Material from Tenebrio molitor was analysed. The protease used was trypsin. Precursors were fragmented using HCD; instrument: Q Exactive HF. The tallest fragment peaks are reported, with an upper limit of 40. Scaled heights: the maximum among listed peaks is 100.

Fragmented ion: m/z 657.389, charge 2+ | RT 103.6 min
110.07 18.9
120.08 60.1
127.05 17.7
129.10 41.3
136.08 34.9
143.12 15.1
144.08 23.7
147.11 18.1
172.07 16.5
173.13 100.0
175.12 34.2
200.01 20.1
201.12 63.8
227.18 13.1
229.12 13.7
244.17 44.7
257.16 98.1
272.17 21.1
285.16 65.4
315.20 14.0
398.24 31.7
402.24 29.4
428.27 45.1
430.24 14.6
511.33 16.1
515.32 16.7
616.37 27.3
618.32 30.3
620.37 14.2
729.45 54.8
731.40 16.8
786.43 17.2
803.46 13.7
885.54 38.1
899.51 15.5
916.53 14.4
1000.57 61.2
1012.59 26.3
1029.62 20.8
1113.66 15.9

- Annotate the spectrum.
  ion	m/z
y1-18	129.10
y1	147.11
a2	173.13
b2	201.12
y2	244.17
y3	315.20
y4	402.24
y5	515.32
y6	616.37
y7	729.45
y9	885.54
y10	1000.57
y11	1113.66

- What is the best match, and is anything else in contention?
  {"LSIDGVLTISAPK": "near certain, 99%"}

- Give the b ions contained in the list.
  b2.

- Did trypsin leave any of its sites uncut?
  No.